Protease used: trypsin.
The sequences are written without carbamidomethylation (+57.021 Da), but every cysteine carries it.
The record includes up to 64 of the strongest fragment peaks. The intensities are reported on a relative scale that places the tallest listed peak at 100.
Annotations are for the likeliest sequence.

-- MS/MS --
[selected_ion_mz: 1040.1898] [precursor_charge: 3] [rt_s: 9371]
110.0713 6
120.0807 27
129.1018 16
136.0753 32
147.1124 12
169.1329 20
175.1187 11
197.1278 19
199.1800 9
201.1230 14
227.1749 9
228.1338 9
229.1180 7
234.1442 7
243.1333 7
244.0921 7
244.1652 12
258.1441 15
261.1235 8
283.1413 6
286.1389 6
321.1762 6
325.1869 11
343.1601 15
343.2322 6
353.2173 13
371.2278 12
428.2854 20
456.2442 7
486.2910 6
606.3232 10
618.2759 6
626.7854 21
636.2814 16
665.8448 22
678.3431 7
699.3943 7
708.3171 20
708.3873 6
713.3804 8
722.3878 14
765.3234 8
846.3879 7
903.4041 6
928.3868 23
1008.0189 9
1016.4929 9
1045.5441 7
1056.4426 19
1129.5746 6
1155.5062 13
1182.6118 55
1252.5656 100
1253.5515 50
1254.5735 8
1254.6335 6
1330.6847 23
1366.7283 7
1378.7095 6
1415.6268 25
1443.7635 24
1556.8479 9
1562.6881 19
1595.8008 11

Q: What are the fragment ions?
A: 147.1124 y1 +K, 234.1442 y2 +S, 321.1762 y3 +S, 636.2814 y6 +GEE, 765.3234 y7 +E, 928.3868 y8 +Y, 1056.4426 y9 +Q, 1155.5062 y10 +V, 1252.5656 y11 +P, 626.7854 y11^2+, 1415.6268 y12 +Y, 708.3171 y12^2+, 1562.6881 y13 +F, 428.2854 b4, 1045.5441 b9, 1330.6847 b12 +LN[+0.9840]G, 665.8448 b12^2+, 1443.7635 b13 +L, 722.3878 b13^2+, 1556.8479 b14 +L, 129.1018 y1-H2O, 618.2759 y6-H2O, 713.3804 b13-H2O^2+, 169.1329 internal PV-CO, 197.1278 internal PV, 199.1800 internal LL-CO, 201.1230 internal LN[+0.9840]-CO, 227.1749 internal LL, 228.1338 internal VQ, 229.1180 internal LN[+0.9840], 243.1333 internal EL, 261.1235 internal YP, 286.1389 internal LN[+0.9840]G, 325.1869 internal PVQ, 120.0807 imm(F), 136.0753 imm(Y)

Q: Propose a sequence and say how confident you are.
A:
- KSVLPVYEELN[+0.9840]GLLFYPVQYEGEESSK | 0.95

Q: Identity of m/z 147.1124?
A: The peak at m/z 147.1124 belongs to y1, i.e. the last residue (K), charge 1+.

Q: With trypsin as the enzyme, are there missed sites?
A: 1; cleavage was missed after K1.

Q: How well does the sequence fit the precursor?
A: The deviation from the calculated m/z of 1040.1884 is +1.3 ppm.